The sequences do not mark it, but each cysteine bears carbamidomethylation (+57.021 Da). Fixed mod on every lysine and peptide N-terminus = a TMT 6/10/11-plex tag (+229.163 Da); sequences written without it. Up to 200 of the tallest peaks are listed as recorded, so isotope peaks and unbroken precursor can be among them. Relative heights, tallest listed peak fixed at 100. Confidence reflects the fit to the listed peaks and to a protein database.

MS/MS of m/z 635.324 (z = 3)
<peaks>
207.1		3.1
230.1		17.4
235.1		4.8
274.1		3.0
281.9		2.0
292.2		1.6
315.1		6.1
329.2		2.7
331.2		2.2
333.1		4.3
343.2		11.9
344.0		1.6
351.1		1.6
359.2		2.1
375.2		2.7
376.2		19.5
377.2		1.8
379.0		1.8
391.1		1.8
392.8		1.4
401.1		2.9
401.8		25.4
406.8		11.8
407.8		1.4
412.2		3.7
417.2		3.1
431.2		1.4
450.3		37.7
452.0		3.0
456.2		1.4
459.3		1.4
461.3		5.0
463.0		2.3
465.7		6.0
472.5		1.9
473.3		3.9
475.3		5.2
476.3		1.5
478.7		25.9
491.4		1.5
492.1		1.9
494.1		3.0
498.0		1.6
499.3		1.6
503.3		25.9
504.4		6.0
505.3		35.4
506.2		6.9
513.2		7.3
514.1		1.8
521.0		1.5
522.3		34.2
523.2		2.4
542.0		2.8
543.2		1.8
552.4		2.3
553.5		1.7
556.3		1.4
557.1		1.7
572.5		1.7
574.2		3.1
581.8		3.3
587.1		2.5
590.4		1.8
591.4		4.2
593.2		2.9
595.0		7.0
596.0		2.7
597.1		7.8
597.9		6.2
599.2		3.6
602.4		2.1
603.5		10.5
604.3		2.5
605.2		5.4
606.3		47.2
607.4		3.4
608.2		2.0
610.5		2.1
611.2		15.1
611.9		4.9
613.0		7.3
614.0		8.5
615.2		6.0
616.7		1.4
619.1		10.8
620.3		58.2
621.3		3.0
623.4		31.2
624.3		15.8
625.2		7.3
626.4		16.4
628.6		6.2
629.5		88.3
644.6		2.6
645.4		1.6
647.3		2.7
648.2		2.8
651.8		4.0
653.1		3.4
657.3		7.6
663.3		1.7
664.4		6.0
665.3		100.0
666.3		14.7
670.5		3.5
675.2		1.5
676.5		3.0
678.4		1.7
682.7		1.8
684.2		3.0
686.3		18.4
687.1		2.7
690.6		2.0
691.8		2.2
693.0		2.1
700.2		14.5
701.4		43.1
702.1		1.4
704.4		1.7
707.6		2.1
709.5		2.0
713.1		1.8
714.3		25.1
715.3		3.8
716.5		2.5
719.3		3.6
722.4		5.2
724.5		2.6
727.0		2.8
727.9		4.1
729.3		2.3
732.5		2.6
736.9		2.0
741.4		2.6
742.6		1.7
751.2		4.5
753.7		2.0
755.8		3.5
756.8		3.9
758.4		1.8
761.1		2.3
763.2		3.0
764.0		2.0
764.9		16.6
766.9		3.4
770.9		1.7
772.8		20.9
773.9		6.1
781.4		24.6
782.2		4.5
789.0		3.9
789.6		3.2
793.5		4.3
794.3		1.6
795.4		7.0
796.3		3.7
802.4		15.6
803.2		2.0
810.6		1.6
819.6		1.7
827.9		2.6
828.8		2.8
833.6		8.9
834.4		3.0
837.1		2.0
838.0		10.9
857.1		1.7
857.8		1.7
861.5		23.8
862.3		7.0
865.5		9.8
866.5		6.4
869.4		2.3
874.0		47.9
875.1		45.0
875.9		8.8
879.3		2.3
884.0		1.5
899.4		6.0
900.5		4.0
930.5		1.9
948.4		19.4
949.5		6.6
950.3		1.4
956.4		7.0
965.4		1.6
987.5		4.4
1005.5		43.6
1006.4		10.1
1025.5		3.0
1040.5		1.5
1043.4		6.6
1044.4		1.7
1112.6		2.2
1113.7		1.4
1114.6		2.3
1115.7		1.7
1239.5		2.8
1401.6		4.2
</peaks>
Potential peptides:
1) LCPGGFSGPHCEK: 99%
Calculated monoisotopic mass: 1902.9486 Da
Explained intensity: 53%
Source protein: Agrin (AGRN, O00468)
Position in protein: 1846-1858
Protein's organism: Homo sapiens
Measured neutral mass: 1902.950 Da
Peptide ends: one end was not made by the enzyme
Stretches of unproven order: P3-G4
Marked peaks:
376.2 y1
505.3 y2
665.3 y3
802.4 y4
401.8 y4^2
899.4 y5
450.3 y5^2
956.4 y6
478.7 y6^2
522.3 y7^2
1401.6 y11
701.4 y11^2
781.4 y12^2
343.2 b1
503.3 b2
657.3 b4
714.3 b5
861.5 b6
948.4 b7
1005.5 b8
1239.5 b10
620.3 b10^2
700.2 b11^2
764.9 b12^2
647.3 y3-H2O
611.2 b10-H2O^2
686.3 a5
772.8 y12-NH3^2 or y12-H2O^2
629.5 prec-H2O^3
377.2 y1 isotope
504.4 b2 isotope
506.2 y2 isotope
666.3 y3 isotope
715.3 b5 isotope
803.2 y4 isotope
862.3 b6 isotope
900.5 y5 isotope
949.5 b7 isotope
1006.4 b8 isotope

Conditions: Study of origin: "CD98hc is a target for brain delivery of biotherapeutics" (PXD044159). In terms of species, the sample is from Homo sapiens. Brain capillaries lysed in DDM buffer, sonicated, reduced/alkylated, TCA-precipitated, LysC/trypsin digested, TMT 10-plex labelled, pooled, high-pH reversed-phase fractionated into 8 fractions; LC-MS2/MS3 on Orbitrap Fusion. Protein cleavage by trypsin. Acquired on Orbitrap Fusion with CID. The fragment scans are low resolution (about ±0.5 m/z).